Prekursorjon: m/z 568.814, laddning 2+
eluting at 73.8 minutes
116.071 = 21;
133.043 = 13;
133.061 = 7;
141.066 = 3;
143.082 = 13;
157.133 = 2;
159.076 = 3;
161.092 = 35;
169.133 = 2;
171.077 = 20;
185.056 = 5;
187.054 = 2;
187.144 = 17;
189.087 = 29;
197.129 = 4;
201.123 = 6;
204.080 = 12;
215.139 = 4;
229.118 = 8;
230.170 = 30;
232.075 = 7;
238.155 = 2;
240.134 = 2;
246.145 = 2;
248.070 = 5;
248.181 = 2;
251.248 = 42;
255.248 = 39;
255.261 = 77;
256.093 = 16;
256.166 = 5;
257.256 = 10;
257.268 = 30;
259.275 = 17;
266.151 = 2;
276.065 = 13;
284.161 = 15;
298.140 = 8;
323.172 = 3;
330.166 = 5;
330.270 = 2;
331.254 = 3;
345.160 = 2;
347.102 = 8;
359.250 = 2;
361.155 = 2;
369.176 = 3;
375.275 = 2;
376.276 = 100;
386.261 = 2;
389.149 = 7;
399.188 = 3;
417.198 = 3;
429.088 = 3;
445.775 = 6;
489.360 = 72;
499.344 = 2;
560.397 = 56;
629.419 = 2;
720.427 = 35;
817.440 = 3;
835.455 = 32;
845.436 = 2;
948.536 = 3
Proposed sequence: STLDC(+57.02)AIK(+229.16)
Confidence in the match: 0.70
Also possible: STLDC(+57.02)ALK(+229.16), 0.30
The I/L forms fit the peaks equally well.
Neutral mass: 1135.613 Da
Interpreted peaks (best match):
m/z 133.043: immonium C(cam)
m/z 161.092: a2
m/z 171.077: b2-H2O
m/z 187.144: internal TL-CO
m/z 189.087: b2
m/z 197.129: internal TL-H2O
m/z 201.123: internal LD-CO
m/z 204.080: internal C(+57.02)A-CO
m/z 215.139: internal TL
m/z 229.118: internal LD
m/z 230.170: intact tag
m/z 232.075: internal C(+57.02)A
m/z 248.070: internal DC(+57.02)-CO
m/z 276.065: internal DC(+57.02)
m/z 284.161: b3-H2O
m/z 330.166: internal TLD
m/z 345.160: internal C(+57.02)AI
m/z 347.102: internal DC(+57.02)A
m/z 359.250: y1-NH3
m/z 376.276: y1
m/z 389.149: internal LDC(+57.02)
m/z 399.188: b4-H2O
m/z 417.198: b4
m/z 489.360: y2
m/z 560.397: y3
m/z 720.427: y4
m/z 817.440: y5-H2O
m/z 835.455: y5
m/z 948.536: y6

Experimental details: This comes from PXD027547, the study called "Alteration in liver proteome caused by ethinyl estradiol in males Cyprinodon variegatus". Organism of origin: Cyprinodon variegatus. The study asks how the synthetic estrogen ethinyl estradiol changes the liver proteome of adult male sheepshead minnow. Fish were exposed to 100 ng/L ethinyl estradiol or a DMSO solvent control for 7 days. Five pools per treatment, each of three fish, were labelled in one TMT10-plex set and split into 8 fractions. Conditions of this sample: run type: fraction series; material: liver; sex: male; TMT mix: 5 ethinyl estradiol 100 ng/L pools and 5 solvent control (DMSO) pools; time: 7 days exposure. The proteins were cleaved with trypsin. Run on LTQ Orbitrap Elite.